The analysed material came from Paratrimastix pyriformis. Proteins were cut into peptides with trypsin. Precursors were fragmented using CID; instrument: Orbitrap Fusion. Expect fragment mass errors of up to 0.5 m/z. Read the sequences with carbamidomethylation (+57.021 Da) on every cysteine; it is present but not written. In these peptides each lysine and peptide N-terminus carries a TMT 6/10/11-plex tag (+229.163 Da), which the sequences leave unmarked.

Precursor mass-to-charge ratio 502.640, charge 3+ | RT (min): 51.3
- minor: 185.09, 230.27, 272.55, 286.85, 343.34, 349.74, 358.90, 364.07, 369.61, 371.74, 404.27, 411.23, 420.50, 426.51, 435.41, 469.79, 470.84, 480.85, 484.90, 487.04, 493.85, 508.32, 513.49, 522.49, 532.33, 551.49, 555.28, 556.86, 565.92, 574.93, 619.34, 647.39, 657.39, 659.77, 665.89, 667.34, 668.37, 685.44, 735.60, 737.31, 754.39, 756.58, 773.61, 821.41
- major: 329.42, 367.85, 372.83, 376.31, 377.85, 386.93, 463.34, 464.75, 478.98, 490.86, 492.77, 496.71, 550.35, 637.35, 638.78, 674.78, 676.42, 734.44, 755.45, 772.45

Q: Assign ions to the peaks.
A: 376.31 = y1+ +K, 463.34 = y2+ +S, 550.35 = y3+ +S, 637.35 = y4+ +S, 734.44 = y5+ +P, 367.85 = y5++, 821.41 = y6+ +S, 411.23 = y6++, 286.85 = b3++ +RVS, 685.44 = b4+ +I, 772.45 = b5+ +S, 386.93 = b5++, 435.41 = b6++ +P, 478.98 = b7++ +S, 522.49 = b8++ +S, 565.92 = b9++ +S, 532.33 = y3-H2O+, 619.34 = y4-H2O+, 555.28 = b3-NH3+, 668.37 = b4-NH3+, 755.45 = b5-NH3+, 377.85 = b5-H2O++, 496.71 = precursor-H2O+++, 551.49 = y3+ isotope, 735.60 = y5+ isotope, 756.58 = b5-NH3+ isotope, 773.61 = b5+ isotope

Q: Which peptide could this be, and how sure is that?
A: RVSISPSSSK
ID confidence: confident, 99%

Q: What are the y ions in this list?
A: y1, y2, y3, y4, y5 and y6.

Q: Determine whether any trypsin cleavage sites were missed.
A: The sequence shows 1: after R1.